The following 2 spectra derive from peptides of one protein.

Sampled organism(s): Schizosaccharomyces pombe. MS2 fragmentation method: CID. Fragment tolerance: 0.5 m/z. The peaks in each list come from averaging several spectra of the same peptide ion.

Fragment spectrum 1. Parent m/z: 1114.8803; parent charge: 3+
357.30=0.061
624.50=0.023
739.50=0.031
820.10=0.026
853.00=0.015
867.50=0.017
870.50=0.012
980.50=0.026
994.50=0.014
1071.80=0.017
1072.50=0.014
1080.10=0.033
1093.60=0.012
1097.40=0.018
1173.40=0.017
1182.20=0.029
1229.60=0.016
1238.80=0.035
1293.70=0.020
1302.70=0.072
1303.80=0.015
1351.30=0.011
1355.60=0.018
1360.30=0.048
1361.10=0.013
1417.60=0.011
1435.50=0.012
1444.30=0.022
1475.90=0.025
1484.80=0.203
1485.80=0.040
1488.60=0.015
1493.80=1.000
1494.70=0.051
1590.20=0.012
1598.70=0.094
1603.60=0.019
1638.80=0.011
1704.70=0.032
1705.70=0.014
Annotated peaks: 357.30 is y3 +PIK, 624.50 is y6 +PAV, 739.50 is y7 +D, 980.50 is y9 +LQ, 820.10 is y15²⁺, 1072.50 is b9, 1704.70 is b15, 1182.20 is b21²⁺, 1238.80 is b22²⁺ +L, 1302.70 is b23²⁺ +Q, 1360.30 is b24²⁺ +D, 1444.30 is b26²⁺ +PA, 1493.80 is b27²⁺ +V, 1598.70 is b29²⁺ +PI, 1293.70 is b23-H2O²⁺, 1484.80 is b27-H2O²⁺, 1705.70 is b15 M+1
Likeliest peptide: TVYVEHDIDESEADTPSVDFILQDPAVPIK, probability 0.99

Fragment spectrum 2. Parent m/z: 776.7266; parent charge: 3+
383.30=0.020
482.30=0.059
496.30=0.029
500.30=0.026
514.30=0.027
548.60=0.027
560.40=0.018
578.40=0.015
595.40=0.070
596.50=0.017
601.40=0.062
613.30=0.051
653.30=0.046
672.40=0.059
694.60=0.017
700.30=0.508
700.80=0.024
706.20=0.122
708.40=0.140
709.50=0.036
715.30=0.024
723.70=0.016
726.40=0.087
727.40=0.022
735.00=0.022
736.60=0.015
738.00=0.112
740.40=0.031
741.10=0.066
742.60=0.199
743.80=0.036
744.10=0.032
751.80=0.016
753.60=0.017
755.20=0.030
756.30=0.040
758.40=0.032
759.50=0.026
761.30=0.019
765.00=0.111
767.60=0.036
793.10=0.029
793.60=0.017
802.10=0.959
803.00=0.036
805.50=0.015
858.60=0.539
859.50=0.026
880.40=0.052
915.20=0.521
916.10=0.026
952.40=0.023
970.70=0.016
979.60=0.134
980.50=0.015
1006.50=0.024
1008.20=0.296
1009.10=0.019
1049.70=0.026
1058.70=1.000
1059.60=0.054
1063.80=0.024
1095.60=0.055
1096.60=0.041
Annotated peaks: 715.30 is y5, 1006.50 is y7 +YQ, 802.10 is y13²⁺, 858.60 is y14²⁺ +L, 915.20 is y15²⁺ +L, 979.60 is y16²⁺ +E, 1008.20 is y17²⁺ +G, 1058.70 is y18²⁺ +T, 706.20 is y18³⁺, 500.30 is b5, 613.30 is b6 +L, 726.40 is b7 +L, 482.30 is b5-H2O, 595.40 is b6-H2O, 708.40 is b7-H2O, 596.50 is b6-H2O M+1, 709.50 is b7-H2O M+1, 727.40 is b7 M+1
Likeliest peptide: VLTGELLPTVGEIYQHENC[Carbamidomethyl]R, probability 0.99

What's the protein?
Elongation factor 3 (tef3, O94489).

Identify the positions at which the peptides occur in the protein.
TVYVEHDIDESEADTPSVDFILQDPAVPIK (494-523), VLTGELLPTVGEIYQHENCR (719-738).

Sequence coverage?
Covered residues: 50/1047 (5%).